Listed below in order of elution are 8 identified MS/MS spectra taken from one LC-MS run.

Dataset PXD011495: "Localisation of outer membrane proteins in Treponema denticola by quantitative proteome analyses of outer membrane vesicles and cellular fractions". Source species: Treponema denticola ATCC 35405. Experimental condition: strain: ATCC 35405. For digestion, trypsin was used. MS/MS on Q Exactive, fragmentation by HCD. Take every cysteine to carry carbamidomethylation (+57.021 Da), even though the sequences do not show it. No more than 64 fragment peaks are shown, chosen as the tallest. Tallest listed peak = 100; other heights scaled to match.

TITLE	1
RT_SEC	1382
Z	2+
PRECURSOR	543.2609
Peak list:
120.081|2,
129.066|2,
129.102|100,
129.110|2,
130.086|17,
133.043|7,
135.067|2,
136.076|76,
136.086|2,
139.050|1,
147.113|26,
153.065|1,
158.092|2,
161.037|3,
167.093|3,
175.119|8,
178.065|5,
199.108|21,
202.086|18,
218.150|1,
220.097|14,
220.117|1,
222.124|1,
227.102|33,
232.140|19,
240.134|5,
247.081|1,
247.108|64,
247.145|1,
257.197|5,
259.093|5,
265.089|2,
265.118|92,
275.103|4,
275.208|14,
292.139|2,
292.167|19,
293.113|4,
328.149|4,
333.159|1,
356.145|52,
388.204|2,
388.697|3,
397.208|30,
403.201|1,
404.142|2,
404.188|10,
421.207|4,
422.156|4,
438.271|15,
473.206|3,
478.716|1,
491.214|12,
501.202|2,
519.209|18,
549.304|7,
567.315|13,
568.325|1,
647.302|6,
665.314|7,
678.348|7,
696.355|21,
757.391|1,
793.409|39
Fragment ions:
147.113: y1 +K
275.208: y2 +K
438.271: y3 +Y
567.315: y4 +E
696.355: y5 +E
793.409: y6 +P
397.208: y6++
293.113: b2 +EY
519.209: b4 +PE
129.102: y1-H2O
130.086: y1-NH3
257.197: y2-H2O
549.304: y4-H2O
678.348: y5-H2O
388.204: y6-H2O++
388.697: y6-NH3++
275.103: b2-H2O
501.202: b4-H2O
265.118: a2
491.214: a4
199.108: internal-PE-CO
227.102: internal-PE
259.093: internal-EE
292.167: internal-YK
356.145: internal-PEE
403.201: internal-EYK-H2O
404.142: internal-EEY-H2O
421.207: internal-EYK
422.156: internal-EEY
647.302: internal-PEEYK
136.076: Imm-Y
Peptide call: EYPEEYKK
Est. probability: 0.99
Next best: none close
Modified residues: none
Elemental formula: C50H72N10O17
Backbone bonds with an ion: 6 of 7
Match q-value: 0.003
Measured neutral mass: 1084.507 Da

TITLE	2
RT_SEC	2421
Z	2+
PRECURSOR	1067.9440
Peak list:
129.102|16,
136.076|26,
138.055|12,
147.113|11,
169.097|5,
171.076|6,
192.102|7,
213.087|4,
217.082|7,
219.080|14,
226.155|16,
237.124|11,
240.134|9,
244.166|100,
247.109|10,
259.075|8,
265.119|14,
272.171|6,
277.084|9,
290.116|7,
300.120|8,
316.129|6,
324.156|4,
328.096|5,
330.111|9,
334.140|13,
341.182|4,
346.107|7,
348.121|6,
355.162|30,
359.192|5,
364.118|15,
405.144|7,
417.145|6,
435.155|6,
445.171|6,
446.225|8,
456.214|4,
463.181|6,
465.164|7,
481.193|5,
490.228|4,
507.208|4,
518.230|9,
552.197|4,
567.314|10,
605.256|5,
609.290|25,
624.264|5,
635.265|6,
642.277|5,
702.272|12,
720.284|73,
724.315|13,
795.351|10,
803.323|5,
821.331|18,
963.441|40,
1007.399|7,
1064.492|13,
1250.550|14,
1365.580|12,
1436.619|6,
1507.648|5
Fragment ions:
147.113: y1 +K
244.166: y2 +P
359.192: y3 +D
446.225: y4 +S
609.290: y5 +Y
724.315: y6 +D
795.351: y7 +A
963.441: y9 +PA
1064.492: y10 +T
1250.550: y12 +GE
1365.580: y13 +D
1436.619: y14 +A
1507.648: y15 +A
265.119: b2 +YT
481.193: b4 +SE
129.102: y1-H2O
226.155: y2-H2O
341.182: y3-H2O
247.109: b2-H2O
334.140: b3-H2O
463.181: b4-H2O
635.265: b6-CH4SO
821.331: b8-CH4SO
1007.399: b10-CH4SO
237.124: a2
324.156: a3
169.097: internal-PA
213.087: internal-DP
217.082: internal-SE
219.080: internal-M[Oxidation]A
240.134: internal-PAA
259.075: internal-EM[Oxidation]-H2O
277.084: internal-EM[Oxidation]
290.116: internal-M[Oxidation]AA
300.120: internal-SDP
330.111: internal-EM[Oxidation]A-H2O
346.107: internal-SEM[Oxidation]-H2O
348.121: internal-EM[Oxidation]A
355.162: internal-PAAD
364.118: internal-SEM[Oxidation]
405.144: internal-M[Oxidation]AAD
435.155: internal-SEM[Oxidation]A
465.164: internal-TSEM[Oxidation]
605.256: internal-PAADYS
136.076: Imm-Y
Peptide call: YTSEM[Oxidation]AADGETPAADYSDPK
Est. probability: 0.99
Next best: none close
Modified residues: oxidation on M5
Elemental formula: C89H131N21O38S
Backbone bonds with an ion: 15 of 19
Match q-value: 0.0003
Measured neutral mass: 2133.873 Da

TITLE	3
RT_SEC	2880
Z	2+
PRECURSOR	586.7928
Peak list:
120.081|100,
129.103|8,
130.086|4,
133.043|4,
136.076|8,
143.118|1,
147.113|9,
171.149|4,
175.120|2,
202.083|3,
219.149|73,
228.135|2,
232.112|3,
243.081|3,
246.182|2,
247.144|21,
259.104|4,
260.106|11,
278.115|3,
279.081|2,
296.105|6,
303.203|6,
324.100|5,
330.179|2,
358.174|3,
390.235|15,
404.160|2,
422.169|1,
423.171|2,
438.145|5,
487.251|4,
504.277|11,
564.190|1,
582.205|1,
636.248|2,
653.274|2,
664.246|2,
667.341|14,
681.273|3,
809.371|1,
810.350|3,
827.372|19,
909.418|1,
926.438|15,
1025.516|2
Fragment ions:
147.113: y1 +K
246.182: y2 +V
303.203: y3 +G
390.235: y4 +S
504.277: y5 +N
667.341: y6 +Y
827.372: y7 +C
926.438: y8 +V
1025.516: y9 +V
247.144: b2 +FV
129.103: y1-H2O
130.086: y1-NH3
487.251: y5-NH3
810.350: y7-NH3
909.418: y8-NH3
219.149: a2
202.083: internal-NS
232.112: internal-VC-CO
259.104: internal-NSG
260.106: internal-VC
278.115: internal-YN
296.105: internal-CY-CO
324.100: internal-CY
358.174: internal-NSGV
422.169: internal-YNSG
423.171: internal-VCY
438.145: internal-CYN
120.081: Imm-F
133.043: Imm-C(cam)
136.076: Imm-Y
Peptide call: FVVCYNSGVK
Est. probability: 0.99
Next best: none close
Modified residues: only the fixed ones
Elemental formula: C53H81N13O15S
Backbone bonds with an ion: 9 of 9
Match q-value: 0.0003
Measured neutral mass: 1171.571 Da

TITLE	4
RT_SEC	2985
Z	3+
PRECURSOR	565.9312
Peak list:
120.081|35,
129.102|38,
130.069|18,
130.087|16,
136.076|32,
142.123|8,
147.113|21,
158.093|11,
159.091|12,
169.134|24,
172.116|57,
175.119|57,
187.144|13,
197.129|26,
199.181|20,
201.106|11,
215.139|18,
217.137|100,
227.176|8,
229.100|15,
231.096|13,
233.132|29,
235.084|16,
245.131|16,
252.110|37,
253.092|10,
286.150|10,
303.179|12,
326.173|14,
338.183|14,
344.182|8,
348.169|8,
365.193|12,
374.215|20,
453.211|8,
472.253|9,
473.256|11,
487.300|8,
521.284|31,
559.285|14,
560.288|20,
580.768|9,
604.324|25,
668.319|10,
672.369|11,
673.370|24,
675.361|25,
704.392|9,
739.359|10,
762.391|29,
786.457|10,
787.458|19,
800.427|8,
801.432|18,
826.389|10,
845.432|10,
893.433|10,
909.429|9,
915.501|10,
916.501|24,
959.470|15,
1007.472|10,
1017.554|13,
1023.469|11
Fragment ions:
175.119: y1 +R
303.179: y2 +Q
374.215: y3 +A
521.284: y4 +F
668.319: y5 +M[Oxidation]
739.359: y6 +A
826.389: y7 +S
245.131: b2 +MI
158.093: y1-NH3
286.150: y2-NH3
604.324: y5-CH4SO
675.361: y6-CH4SO
762.391: y7-CH4SO
909.429: y8-CH4SO
1023.469: y9-CH4SO
893.433: b8-CH4SO
217.137: a2
365.193: internal-INH
120.081: Imm-F
Peptide call: MIINHNM[Oxidation]SAM[Oxidation]FAQR
Est. probability: 0.98
Next best: none close
Modified residues: oxidation on M7 and oxidation on M10
Elemental formula: C70H114N22O21S3
Backbone bonds with an ion: 8 of 13
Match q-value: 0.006
Measured neutral mass: 1694.772 Da

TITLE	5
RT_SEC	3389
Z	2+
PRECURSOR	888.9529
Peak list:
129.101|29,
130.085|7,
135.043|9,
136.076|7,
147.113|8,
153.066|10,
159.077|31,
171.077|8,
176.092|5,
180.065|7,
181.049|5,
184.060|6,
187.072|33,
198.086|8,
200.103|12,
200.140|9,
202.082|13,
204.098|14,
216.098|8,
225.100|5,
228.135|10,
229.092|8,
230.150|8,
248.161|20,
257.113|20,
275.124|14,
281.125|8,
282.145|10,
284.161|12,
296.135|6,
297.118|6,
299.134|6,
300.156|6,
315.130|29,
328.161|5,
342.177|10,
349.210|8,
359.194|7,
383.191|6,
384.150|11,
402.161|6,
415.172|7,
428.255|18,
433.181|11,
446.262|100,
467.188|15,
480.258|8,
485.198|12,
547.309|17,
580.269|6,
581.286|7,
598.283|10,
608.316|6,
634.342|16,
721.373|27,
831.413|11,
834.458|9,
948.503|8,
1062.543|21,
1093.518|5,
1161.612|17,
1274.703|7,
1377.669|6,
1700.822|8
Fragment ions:
147.113: y1 +K
248.161: y2 +T
349.210: y3 +T
446.262: y4 +P
547.309: y5 +T
634.342: y6 +S
721.373: y7 +S
834.458: y8 +L
948.503: y9 +N
1062.543: y10 +N
1161.612: y11 +V
1274.703: y12 +L
187.072: b2 +DA
315.130: b3 +Q
402.161: b4 +S
129.101: y1-H2O
130.085: y1-NH3
230.150: y2-H2O
428.255: y4-H2O
297.118: b3-H2O
384.150: b4-H2O
485.198: b5-H2O
598.283: b6-H2O
159.077: a2
198.086: internal-QS-H2O
200.103: internal-AQ
200.140: internal-NL-CO
216.098: internal-QS
228.135: internal-NL
229.092: internal-NN
282.145: internal-TPT-H2O
300.156: internal-TPT
328.161: internal-VNN
342.177: internal-NNL
Peptide call: DAQSTLVNNLSSTPTTK
Est. probability: 0.99
Next best: none close
Modified residues: none
Elemental formula: C73H125N21O30
Backbone bonds with an ion: 15 of 16
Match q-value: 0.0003
Measured neutral mass: 1775.891 Da

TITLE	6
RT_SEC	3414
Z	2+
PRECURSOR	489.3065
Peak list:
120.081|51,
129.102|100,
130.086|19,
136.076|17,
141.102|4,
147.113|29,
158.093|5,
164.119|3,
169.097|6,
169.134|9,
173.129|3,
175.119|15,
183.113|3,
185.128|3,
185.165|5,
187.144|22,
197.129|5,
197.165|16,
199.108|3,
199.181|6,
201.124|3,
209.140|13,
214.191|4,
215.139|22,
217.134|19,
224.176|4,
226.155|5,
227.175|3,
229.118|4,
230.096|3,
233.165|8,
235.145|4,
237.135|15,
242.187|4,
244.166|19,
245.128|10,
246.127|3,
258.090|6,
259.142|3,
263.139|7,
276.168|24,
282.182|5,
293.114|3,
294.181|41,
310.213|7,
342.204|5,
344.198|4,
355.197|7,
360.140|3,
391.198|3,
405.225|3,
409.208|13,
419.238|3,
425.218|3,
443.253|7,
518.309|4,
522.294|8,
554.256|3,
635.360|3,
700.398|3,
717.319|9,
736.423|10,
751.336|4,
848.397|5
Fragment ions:
147.113: y1 +K
294.181: y2 +F
409.208: y3 +D
522.294: y4 +I
736.423: y6 +TI
242.187: b2 +KI
129.102: y1-H2O
130.086: y1-NH3
391.198: y3-H2O
224.176: b2-H2O
214.191: a2
342.204: internal-IID
443.253: internal-TIID
120.081: Imm-F
Peptide call: KITIIDFK
Est. probability: 0.99
Next best: none close
Modified residues: none
Elemental formula: C47H80N10O12
Backbone bonds with an ion: 5 of 7
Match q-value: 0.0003
Measured neutral mass: 976.598 Da

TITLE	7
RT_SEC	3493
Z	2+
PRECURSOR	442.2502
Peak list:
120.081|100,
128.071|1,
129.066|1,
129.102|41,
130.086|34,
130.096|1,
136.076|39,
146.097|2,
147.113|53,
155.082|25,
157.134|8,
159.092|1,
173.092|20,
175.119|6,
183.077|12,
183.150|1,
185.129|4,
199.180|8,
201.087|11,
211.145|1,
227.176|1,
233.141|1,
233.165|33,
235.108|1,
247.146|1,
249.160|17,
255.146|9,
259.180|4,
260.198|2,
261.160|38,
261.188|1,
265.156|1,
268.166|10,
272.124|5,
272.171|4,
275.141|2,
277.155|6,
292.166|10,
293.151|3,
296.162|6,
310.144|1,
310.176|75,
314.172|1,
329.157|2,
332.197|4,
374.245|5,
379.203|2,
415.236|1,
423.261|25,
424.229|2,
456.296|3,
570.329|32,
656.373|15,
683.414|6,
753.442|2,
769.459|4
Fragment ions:
147.113: y1 +K
310.176: y2 +Y
423.261: y3 +L
570.329: y4 +F
683.414: y5 +I
201.087: b2 +EA
314.172: b3 +I
129.102: y1-H2O
130.086: y1-NH3
292.166: y2-H2O
293.151: y2-NH3
277.155: y4-NH3++
183.077: b2-H2O
296.162: b3-H2O
173.092: a2
157.134: internal-AI-CO
185.129: internal-AI
233.165: internal-IF-CO
261.160: internal-IF
332.197: internal-AIF
374.245: internal-IFL
120.081: Imm-F
136.076: Imm-Y
Peptide call: EAIFLYK
Est. probability: 0.98
Next best: none close
Modified residues: none
Elemental formula: C44H66N8O11
Backbone bonds with an ion: 5 of 6
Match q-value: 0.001
Measured neutral mass: 882.486 Da

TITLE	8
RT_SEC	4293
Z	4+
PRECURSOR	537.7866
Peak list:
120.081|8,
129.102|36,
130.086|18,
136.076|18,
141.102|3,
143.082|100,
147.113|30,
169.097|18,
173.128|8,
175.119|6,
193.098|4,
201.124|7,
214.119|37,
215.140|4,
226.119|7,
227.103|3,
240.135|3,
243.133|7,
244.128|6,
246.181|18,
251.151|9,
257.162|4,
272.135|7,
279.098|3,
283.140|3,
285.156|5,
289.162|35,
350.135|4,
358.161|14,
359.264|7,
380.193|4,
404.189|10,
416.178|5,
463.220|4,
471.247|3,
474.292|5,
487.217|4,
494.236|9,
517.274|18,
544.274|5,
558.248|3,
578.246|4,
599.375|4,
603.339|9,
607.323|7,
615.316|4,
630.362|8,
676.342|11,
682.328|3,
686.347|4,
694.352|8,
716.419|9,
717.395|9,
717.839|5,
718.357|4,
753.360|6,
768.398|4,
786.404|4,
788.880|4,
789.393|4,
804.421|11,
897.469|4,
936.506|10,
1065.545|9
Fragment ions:
147.113: y1 +K
246.181: y2 +V
359.264: y3 +I
474.292: y4 +D
603.339: y5 +E
716.419: y6 +L
936.506: y8 +GY
1065.545: y9 +E
143.082: b2 +AA
214.119: b3 +A
285.156: b4 +A
129.102: y1-H2O
130.086: y1-NH3
257.162: a4
215.140: internal-IE-CO
243.133: internal-IE
244.128: internal-DK
350.135: internal-EGY
358.161: internal-LED
416.178: internal-GDKD
463.220: internal-IEGY
471.247: internal-LEDI
136.076: Imm-Y
Peptide call: AAAAAAGDKDKIEGYLEDIVK
Est. probability: 0.99
Next best: none close
Modified residues: none
Elemental formula: C94H154N24O33
Backbone bonds with an ion: 11 of 20
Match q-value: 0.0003
Measured neutral mass: 2147.117 Da